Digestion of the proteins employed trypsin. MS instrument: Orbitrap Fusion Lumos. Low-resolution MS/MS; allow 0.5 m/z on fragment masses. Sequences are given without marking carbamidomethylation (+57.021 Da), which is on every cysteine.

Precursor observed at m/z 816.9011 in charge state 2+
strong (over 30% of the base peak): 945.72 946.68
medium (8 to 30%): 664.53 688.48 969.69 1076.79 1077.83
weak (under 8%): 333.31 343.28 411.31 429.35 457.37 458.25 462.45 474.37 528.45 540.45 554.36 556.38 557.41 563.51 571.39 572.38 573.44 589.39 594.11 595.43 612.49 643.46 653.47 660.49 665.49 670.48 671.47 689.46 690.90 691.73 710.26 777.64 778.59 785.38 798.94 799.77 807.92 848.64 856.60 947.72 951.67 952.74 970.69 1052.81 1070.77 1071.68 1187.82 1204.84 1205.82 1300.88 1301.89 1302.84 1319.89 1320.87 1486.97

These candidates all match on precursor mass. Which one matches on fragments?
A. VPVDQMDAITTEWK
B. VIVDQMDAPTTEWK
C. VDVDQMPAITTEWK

Candidate C.

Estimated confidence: 99%
Peak assignments: 429.35 [b4]; 462.45 [y3]; 540.45 [b5-NH3]; 557.41 [b5]; 563.51 [y4]; 664.53 [y5]; 665.49 [y5 M+1]; 670.48 [b6-H2O]; 671.47 [b6-NH3]; 688.48 [b6]; 689.46 [b6 M+1]; 710.26 [y12++]; 777.64 [y6]; 778.59 [y6 M+1]; 848.64 [y7]; 856.60 [b8]; 945.72 [y8]; 946.68 [y8 M+1]; 969.69 [b9]; 970.69 [b9 M+1]; 1070.77 [b10]; 1071.68 [b10 M+1]; 1076.79 [y9]; 1077.83 [y9 M+1]; 1204.84 [y10]; 1205.82 [y10 M+1]; 1300.88 [b12]; 1319.89 [y11]; 1320.87 [y11 M+1]